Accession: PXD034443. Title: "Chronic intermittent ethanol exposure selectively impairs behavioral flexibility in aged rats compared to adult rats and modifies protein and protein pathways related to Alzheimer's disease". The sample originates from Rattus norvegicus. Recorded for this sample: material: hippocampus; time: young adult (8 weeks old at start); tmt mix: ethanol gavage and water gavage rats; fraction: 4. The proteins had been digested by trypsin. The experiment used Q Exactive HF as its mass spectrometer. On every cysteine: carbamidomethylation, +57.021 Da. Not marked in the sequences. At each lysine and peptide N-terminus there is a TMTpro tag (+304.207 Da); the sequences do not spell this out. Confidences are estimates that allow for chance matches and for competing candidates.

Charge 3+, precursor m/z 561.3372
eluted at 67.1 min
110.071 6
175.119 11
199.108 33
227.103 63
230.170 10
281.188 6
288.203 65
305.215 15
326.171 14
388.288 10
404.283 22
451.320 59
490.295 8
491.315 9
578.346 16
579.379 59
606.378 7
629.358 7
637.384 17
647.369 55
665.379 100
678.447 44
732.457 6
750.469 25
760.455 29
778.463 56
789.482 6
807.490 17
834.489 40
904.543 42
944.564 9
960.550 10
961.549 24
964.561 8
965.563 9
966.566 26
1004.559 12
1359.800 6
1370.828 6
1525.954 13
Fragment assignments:
451.32	y(1) +K
579.38	y(2) +Q
678.45	y(3) +V
807.49	y(4) +E
904.54	y(5) +P
404.28	b(1) +V
491.32	b(2) +S
578.35	b(3) +S
665.38	b(4) +S
778.46	b(5) +I
1004.56	b(7) +PE
789.48	y(4)-H2O
647.37	b(4)-H2O
760.46	b(5)-H2O
637.38	a(4)
750.47	a(5)
199.11	int(PE-CO)
227.10	int(PE)
326.17	int(PEV)
305.22	whole tag
Best match: VSSSIPEVQK, near certain, 99%
Calculated monoisotopic mass: 1680.9907 Da
Cleavages seen: 9 of 9
Measured neutral mass: 1680.990 Da
Order not shown by the fragments: none